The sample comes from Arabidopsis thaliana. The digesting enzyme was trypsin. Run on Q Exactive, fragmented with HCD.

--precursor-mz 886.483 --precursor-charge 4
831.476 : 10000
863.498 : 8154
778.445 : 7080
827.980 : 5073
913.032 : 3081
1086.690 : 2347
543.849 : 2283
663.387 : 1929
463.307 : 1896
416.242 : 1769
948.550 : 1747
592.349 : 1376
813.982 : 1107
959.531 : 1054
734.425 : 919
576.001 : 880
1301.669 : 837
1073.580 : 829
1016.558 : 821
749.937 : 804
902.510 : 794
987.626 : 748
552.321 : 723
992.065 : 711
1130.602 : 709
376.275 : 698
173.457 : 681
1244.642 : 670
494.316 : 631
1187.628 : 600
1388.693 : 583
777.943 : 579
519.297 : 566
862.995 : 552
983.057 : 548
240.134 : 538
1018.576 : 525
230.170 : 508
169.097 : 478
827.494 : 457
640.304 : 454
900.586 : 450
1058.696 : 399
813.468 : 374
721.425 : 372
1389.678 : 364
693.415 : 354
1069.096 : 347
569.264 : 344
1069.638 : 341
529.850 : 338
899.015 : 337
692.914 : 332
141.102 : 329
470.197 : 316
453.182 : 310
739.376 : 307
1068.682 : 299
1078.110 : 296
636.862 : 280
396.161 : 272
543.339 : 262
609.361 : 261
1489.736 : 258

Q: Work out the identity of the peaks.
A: 376.275 y1 | 463.307 y2 | 592.349 y3 | 663.387 y4 | 734.425 y5 | 831.476 y6 | 416.242 y6^2 | 902.510 y7 | 959.531 y8 | 1016.558 y9 | 1073.580 y10 | 1130.602 y11 | 1187.628 y12 | 1244.642 y13 | 1301.669 y14 | 1388.693 y15 | 1489.736 y16 | 900.586 b4 | 987.626 b5 | 494.316 b5^2 | 1086.690 b6 | 543.849 b6^2 | 692.914 b10^2 | 721.425 b11^2 | 749.937 b12^2 | 778.445 b13^2 | 827.980 b14^2 | 863.498 b15^2 | 913.032 b16^2 | 948.550 b17^2 | 992.065 b18^2 | 1078.110 b20^2 | 813.468 y6-H2O | 1068.682 b6-H2O | 983.057 b18-H2O^2 | 1018.576 b19-H2O^2 | 1069.096 b20-H2O^2 | 1058.696 a6 | 141.102 AP-CO internal | 169.097 AP internal | 240.134 APA internal | 230.170 whole tag | 693.415 b10^2 iso1

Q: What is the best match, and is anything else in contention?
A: (+229.16)-EK(+229.16)LASVPSGGGGGVAVASATSGGGGGGGAPAAESK(+229.16)
Estimated probability: 0.95
Close rivals: -